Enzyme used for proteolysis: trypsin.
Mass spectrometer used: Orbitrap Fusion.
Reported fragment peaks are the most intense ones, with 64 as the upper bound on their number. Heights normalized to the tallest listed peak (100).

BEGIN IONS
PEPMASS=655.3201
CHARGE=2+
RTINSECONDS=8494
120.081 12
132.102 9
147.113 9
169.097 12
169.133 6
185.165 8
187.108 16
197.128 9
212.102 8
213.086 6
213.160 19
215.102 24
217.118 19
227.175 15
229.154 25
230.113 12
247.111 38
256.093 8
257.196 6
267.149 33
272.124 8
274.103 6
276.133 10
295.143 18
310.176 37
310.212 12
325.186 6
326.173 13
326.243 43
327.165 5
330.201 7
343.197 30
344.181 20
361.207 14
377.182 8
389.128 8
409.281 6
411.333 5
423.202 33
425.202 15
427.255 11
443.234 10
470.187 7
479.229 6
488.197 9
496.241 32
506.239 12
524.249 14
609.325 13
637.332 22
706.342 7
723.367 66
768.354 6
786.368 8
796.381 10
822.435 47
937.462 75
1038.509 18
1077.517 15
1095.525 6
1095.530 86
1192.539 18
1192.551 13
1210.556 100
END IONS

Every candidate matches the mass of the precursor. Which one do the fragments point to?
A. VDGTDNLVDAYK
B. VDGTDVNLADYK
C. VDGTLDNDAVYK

B
b and y ion matches: 11 for A, 14 for B and 8 for C.

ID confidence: 99%
Peak labels: y1 = 147.11, y2 = 310.18, y3 = 425.20, y4 = 496.24, y5 = 609.33, y6 = 723.37, y7 = 822.44, y8 = 937.46, y9 = 1038.51, y10 = 1095.53, y11 = 1210.56, b2 = 215.10, b3 = 272.12, b5 = 488.20, y6-NH3 = 706.34, y10-H2O = 1077.52, y11-H2O = 1192.55, b5-H2O = 470.19, b8-H2O = 796.38, a2 = 187.11, int. DGT-H2O = 256.09, int. DGT = 274.10, int. DGTD = 389.13